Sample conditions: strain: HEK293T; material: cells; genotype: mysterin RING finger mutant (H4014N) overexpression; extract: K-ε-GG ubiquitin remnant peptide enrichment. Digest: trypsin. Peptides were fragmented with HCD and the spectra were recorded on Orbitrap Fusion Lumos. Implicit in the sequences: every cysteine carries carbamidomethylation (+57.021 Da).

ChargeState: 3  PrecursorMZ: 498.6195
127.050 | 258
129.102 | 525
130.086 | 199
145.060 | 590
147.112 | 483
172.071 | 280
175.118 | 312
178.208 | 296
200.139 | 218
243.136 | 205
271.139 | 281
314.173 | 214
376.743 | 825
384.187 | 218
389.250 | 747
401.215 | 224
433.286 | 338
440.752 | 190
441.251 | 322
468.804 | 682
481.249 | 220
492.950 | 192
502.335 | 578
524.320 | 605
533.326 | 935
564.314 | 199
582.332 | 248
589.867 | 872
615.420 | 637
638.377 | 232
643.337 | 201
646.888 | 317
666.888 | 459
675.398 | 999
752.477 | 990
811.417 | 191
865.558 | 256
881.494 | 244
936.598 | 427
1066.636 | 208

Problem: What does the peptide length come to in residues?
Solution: A total of 13 residues.

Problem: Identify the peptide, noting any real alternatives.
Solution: GSGNLEAIHIIK[GG]K (prob. 99%)

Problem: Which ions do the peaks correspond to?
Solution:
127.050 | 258 [b2-H2O]
129.102 | 525 [y1-H2O]
130.086 | 199 [y1-NH3]
145.060 | 590 [b2]
147.112 | 483 [y1]
172.071 | 280 [int(GN)]
175.118 | 312 [?]
178.208 | 296 [?]
200.139 | 218 [?]
243.136 | 205 [int(LE)]
271.139 | 281 [?]
314.173 | 214 [int(LEA)]
376.743 | 825 [y5++]
384.187 | 218 [?]
389.250 | 747 [y2]
401.215 | 224 [?]
433.286 | 338 [y6++]
440.752 | 190 [?]
441.251 | 322 [?]
468.804 | 682 [y7++]
481.249 | 220 [?]
492.950 | 192 [?]
502.335 | 578 [y3]
524.320 | 605 [y8-H2O++]
533.326 | 935 [y8++]
564.314 | 199 [?]
582.332 | 248 [?]
589.867 | 872 [y9++]
615.420 | 637 [y4]
638.377 | 232 [y10-NH3++]
643.337 | 201 [?]
646.888 | 317 [y10++]
666.888 | 459 [y11-NH3++]
675.398 | 999 [y11++]
752.477 | 990 [y5]
811.417 | 191 [?]
865.558 | 256 [y6]
881.494 | 244 [?]
936.598 | 427 [y7]
1066.636 | 208 [?]

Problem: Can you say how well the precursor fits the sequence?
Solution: By calculation the m/z is 498.6193, which means an error of +0.3 ppm.